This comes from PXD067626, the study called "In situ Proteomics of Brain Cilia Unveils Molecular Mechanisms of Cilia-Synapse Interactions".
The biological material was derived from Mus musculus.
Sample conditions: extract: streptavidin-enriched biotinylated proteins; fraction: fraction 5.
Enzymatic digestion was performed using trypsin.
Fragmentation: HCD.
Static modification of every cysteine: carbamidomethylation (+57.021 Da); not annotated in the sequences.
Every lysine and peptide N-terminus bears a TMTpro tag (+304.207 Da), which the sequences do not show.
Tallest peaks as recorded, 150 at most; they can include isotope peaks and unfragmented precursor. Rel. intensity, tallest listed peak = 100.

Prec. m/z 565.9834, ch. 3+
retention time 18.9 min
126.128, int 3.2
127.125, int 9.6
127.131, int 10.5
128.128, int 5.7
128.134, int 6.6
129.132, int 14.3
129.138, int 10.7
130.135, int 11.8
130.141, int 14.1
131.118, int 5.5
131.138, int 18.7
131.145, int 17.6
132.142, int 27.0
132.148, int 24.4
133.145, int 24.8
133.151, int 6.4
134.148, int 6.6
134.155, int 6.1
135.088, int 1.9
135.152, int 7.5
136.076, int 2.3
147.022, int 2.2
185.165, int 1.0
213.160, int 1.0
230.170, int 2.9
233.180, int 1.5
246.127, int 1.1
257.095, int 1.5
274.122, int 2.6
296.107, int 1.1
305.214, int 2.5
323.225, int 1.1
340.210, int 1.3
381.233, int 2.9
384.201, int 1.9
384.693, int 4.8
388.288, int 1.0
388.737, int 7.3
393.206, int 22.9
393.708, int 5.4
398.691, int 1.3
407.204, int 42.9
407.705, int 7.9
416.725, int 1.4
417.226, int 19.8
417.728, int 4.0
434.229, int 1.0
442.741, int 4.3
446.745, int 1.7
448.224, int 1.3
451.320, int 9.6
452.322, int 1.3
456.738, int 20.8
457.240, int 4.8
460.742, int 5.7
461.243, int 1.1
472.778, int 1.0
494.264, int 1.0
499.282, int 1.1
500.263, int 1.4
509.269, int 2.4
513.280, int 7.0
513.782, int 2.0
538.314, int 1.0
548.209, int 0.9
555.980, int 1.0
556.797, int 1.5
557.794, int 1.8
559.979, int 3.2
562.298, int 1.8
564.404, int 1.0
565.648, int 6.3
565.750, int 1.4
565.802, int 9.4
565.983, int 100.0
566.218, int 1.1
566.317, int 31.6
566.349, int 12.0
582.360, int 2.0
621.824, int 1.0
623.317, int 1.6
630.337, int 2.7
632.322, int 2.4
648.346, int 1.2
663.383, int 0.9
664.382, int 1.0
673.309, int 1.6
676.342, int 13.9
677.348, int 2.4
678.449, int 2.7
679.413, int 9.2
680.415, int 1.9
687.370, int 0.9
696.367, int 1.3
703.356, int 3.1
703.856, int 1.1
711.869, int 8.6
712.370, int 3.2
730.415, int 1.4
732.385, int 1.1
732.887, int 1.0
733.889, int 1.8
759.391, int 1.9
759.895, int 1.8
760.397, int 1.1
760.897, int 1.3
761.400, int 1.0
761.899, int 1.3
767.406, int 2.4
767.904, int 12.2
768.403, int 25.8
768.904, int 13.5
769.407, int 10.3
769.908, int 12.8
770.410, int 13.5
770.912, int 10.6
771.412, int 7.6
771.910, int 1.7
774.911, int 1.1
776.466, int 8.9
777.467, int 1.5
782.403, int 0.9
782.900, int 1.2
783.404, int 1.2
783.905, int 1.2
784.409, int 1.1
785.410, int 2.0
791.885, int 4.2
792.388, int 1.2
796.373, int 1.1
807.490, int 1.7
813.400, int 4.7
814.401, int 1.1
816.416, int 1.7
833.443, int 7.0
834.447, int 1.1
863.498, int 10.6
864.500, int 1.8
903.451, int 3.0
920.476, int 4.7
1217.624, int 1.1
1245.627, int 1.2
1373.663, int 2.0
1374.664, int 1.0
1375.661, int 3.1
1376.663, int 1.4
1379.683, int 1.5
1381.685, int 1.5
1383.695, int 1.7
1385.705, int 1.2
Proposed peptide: REQDSPPMK
Conf.: 98%
Modifications: only the fixed ones | Molecular formula: C60[13C]14H124N16[15N]4O22S | Precursor error: +0.8 ppm | Intensity explained: 54% | Cleavages seen: 5 of 8 | Measured neutral mass: 1694.928 Da
Peak assignments:
m/z 126.128: reporter ion
m/z 127.125: reporter ion
m/z 127.131: reporter ion
m/z 128.128: reporter ion
m/z 128.134: reporter ion
m/z 129.132: reporter ion
m/z 129.138: reporter ion
m/z 130.135: reporter ion
m/z 130.141: reporter ion
m/z 131.138: reporter ion
m/z 131.145: reporter ion
m/z 132.142: reporter ion
m/z 132.148: reporter ion
m/z 133.145: reporter ion
m/z 133.151: reporter ion
m/z 134.148: reporter ion
m/z 134.155: reporter ion
m/z 135.152: reporter ion
m/z 305.214: whole tag
m/z 340.210: y(3)++
m/z 388.737: y(4)++
m/z 417.226: b(4)++
m/z 417.728: b(4)++ iso1
m/z 451.320: y(1)
m/z 452.322: y(1) iso1
m/z 460.742: b(5)++
m/z 461.243: b(5)++ iso1
m/z 500.263: b(6)-H2O++
m/z 509.269: b(6)++
m/z 557.794: b(7)++
m/z 559.979: parent-H2O+++
m/z 565.983: parent+++
m/z 566.317: parent+++ iso1
m/z 582.360: y(2)
m/z 623.317: b(8)++
m/z 679.413: y(3)
m/z 680.415: y(3) iso1
m/z 776.466: y(4)
m/z 777.467: y(4) iso1
m/z 816.416: b(4)-NH3
m/z 833.443: b(4)
m/z 834.447: b(4) iso1
m/z 863.498: y(5)
m/z 864.500: y(5) iso1
m/z 903.451: b(5)-NH3
m/z 920.476: b(5)
m/z 1217.624: y(8)-H2O
m/z 1245.627: b(8)